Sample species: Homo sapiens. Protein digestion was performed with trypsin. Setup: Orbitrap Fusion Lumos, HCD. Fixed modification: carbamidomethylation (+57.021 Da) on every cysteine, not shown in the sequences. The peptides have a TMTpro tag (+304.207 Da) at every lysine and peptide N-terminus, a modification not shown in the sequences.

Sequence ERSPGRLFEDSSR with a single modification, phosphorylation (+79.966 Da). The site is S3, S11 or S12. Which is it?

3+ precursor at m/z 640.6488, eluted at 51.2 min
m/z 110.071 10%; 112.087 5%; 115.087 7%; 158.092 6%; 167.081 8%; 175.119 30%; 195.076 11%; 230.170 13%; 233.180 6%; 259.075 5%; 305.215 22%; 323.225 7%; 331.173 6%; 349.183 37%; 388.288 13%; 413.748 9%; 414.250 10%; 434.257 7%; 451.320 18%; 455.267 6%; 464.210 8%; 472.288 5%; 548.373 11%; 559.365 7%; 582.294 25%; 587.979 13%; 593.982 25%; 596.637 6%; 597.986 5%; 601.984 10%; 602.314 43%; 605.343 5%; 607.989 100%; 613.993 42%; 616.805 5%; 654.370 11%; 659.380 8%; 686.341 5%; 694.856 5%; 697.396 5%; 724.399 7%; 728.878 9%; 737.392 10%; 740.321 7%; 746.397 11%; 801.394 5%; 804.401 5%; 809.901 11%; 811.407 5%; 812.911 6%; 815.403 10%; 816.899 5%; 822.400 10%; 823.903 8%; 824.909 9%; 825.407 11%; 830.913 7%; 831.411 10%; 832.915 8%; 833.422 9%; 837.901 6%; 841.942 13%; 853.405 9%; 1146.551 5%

The modification is on S3: ERS(ph)PGRLFEDSSR. The observation of y3 at 349.183, y10^2+ at 582.294 and y7 at 853.405 is consistent with S3 and inconsistent with S11. The site that agrees with y3 at 349.183, y10^2+ at 582.294 and y7 at 853.405 is S3 and not S12.

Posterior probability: 99%
Labelled peaks: imm. R-NH3 at 112.087, y1-NH3 at 158.092, y1 at 175.119, whole tag at 305.215, y3-H2O at 331.173, y3 at 349.183, b1 at 434.257, y4 at 464.210, y10^2+ at 582.294, p-H3PO4^3+ at 607.989, y11-H3PO4^2+ at 616.805, b3-H3PO4 at 659.380, y12-H3PO4^2+ at 694.856, b10-H3PO4^2+ at 737.392, y6 at 740.321, y7 at 853.405, y10-NH3 at 1146.551